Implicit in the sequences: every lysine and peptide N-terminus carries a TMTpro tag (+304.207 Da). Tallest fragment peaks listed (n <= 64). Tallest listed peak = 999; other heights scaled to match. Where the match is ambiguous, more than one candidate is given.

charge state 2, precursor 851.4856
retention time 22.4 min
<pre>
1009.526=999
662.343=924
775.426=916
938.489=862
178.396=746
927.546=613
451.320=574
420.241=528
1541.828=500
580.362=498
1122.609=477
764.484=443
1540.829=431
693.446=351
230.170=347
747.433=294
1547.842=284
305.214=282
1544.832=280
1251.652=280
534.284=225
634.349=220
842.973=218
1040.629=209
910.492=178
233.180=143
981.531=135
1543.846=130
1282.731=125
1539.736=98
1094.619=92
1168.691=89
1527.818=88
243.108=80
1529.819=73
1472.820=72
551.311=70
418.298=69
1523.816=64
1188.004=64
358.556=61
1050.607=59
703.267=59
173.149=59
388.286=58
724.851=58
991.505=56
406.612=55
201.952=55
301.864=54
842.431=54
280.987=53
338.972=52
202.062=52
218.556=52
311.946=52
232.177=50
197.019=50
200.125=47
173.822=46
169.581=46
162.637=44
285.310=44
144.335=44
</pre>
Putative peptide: DNQIYAIEK
Confidence: 0.99
Runners-up: -
Formula: C64[13C]14H126N14[15N]4O23 | Calculated monoisotopic mass: 1700.9594 Da | Precursor mass error: -1.6 ppm | Intensity explained: 67% | Bonds covered: 8 of 8 | Source protein: Nascent polypeptide-associated complex subunit alpha (EGD2, P38879) | Observed mass: 1700.957 Da
Peak identities: 451.320 (y1), 580.362 (y2), 693.446 (y3), 764.484 (y4), 927.546 (y5), 1040.629 (y6), 1168.691 (y7), 1282.731 (y8), 420.241 (b1), 534.284 (b2), 662.343 (b3), 775.426 (b4), 938.489 (b5), 1009.526 (b6), 1122.609 (b7), 1251.652 (b8), 634.349 (a3), 747.433 (a4), 910.492 (a5), 981.531 (a6), 1094.619 (a7), 842.973 (prec-NH3 2+), 243.108 (NQ internal), 305.214 (cleaved tag)

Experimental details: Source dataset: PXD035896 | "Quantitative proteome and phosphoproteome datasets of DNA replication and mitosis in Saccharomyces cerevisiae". The sample analysed here came from Saccharomyces cerevisiae. Conditions of this sample: strain: W303; material: cells; genotype: wild type; medium: YEPD (yeast extract, peptone, glucose); method: TMT isobaric labelling. The sample was digested using trypsin. Frag. method: HCD.